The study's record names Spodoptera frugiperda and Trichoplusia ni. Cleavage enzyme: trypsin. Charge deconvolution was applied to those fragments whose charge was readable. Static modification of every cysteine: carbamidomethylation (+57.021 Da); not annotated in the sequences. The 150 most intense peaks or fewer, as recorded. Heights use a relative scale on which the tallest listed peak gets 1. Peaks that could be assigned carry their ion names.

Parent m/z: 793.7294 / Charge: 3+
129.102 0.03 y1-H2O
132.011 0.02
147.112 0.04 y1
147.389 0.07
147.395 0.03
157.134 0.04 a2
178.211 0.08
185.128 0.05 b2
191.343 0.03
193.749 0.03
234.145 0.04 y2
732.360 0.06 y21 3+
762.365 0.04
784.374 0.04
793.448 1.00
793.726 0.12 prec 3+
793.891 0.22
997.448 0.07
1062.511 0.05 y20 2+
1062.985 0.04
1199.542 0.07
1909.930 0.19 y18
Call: LAADVGKGDGQREFSGLGNCLSK [60%]